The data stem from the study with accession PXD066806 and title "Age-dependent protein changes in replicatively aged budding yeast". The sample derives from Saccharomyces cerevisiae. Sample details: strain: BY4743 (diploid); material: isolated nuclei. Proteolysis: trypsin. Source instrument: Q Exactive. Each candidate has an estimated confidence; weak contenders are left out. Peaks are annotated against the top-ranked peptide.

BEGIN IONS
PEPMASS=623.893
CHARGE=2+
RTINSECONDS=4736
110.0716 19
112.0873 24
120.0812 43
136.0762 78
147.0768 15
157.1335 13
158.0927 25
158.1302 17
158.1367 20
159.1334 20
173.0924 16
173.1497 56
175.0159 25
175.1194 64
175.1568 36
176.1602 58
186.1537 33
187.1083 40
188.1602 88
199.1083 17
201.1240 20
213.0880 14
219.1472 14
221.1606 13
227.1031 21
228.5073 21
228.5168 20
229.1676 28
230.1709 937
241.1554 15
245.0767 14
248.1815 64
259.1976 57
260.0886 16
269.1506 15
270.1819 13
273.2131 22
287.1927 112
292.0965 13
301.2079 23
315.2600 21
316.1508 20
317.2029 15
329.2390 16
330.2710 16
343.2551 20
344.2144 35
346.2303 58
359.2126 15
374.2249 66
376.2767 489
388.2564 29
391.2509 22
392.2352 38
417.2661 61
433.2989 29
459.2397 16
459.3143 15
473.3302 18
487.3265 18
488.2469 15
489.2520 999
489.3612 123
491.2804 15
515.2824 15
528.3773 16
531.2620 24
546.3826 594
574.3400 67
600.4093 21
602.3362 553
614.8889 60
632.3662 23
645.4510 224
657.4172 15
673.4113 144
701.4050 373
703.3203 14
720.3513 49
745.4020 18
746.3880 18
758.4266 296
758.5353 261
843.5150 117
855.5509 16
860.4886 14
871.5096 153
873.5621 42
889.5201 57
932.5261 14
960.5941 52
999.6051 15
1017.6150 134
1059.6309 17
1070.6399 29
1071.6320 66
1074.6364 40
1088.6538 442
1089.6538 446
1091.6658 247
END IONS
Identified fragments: {"489.2520": "b3", "230.1709": "intact tag", "546.3826": "y3", "602.3362": "b4", "376.2767": "y1", "701.4050": "b5", "758.4266": "b6", "758.5353": "y5", "645.4510": "y4", "871.5096": "b7", "673.4113": "a5", "489.3612": "y2", "843.5150": "a7", "287.1927": "b1", "574.3400": "a4", "374.2249": "b2", "614.8889": "prec-H2O++", "346.2303": "a2", "259.1976": "a1", "960.5941": "y7", "873.5621": "y6", "316.1508": "internal SDL", "855.5509": "y6-H2O", "270.1819": "internal LVG"}
Putative peptide: (tmt)-GSDLVGLK(tmt) (confidence 0.99)
PTMs: a TMT 6/10/11-plex tag on the N-terminus and a TMT 6/10/11-plex tag on K8
Chemical formula: C50[13C]8H101N11[15N]2O16
Share of listed intensity explained: 65%
Bonds covered: 7 of 7
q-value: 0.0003
Order not shown by the fragments: none